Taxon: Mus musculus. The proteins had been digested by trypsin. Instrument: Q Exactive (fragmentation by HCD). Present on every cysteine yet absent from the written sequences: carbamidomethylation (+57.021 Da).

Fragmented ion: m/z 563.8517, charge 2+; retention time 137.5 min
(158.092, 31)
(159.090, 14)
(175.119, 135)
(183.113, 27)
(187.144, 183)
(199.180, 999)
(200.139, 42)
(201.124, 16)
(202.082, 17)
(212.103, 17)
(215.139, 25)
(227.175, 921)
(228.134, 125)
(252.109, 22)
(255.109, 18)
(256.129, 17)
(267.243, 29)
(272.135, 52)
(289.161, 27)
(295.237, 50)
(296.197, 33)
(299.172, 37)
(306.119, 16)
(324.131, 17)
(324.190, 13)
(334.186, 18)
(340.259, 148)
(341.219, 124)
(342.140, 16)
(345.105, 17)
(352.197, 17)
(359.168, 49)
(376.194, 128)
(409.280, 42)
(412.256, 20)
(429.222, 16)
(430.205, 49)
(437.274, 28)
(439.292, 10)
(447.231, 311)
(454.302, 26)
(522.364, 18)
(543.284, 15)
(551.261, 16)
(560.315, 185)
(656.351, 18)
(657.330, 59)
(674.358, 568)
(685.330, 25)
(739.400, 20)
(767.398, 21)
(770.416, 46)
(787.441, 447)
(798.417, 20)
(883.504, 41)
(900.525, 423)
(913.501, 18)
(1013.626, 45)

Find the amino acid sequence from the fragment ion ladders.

The precursor at m/z 563.8517, charge 2+, has a neutral mass of 1125.689 Da.

The y series goes from the C-terminus, and its starting value is water plus a proton (19.018):
y1 175.119: +156.101 = R
y2 289.161: +114.042 = N
y3 376.194: +87.033 = S
y4 447.231: +71.037 = A
y5 560.315: +113.084 = L/I
y6 674.358: +114.043 = N
y7 787.441: +113.083 = L/I
y8 900.525: +113.084 = L/I
Step from the last y ion to MH+: 226.17 = tentatively L/I + L/I

b ions in order from the N-terminus, measured from a proton (1.007):
b2 227.175: +226.168 = tentatively L/I + L/I
b3 340.259: +113.084 = L/I

Sequence with mass gaps: {226.168}LLNLASNR. L stands for leucine or isoleucine, which have the same mass.

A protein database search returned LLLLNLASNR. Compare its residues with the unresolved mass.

226.168 Da is LL, whose residues add up to 226.168.
Whole peptide: calculated 1125.687 Da, measured 1125.689.

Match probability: 99%
What each peak is: 175.119 (y1 +R), 289.161 (y2 +N), 376.194 (y3 +S), 447.231 (y4 +A), 560.315 (y5 +L), 674.358 (y6 +N), 787.441 (y7 +L), 900.525 (y8 +L), 227.175 (b2 +LL), 340.259 (b3 +L), 158.092 (y1-NH3), 272.135 (y2-NH3), 359.168 (y3-NH3), 429.222 (y4-H2O), 430.205 (y4-NH3), 543.284 (y5-NH3), 656.351 (y6-H2O), 657.330 (y6-NH3), 770.416 (y7-NH3), 883.504 (y8-NH3), 199.180 (a2), 200.139 (LN-CO internal), 202.082 (SN internal), 228.134 (LN internal), 299.172 (NLA internal), 341.219 (LLN internal), 412.256 (LNLA internal), 454.302 (LLLN internal)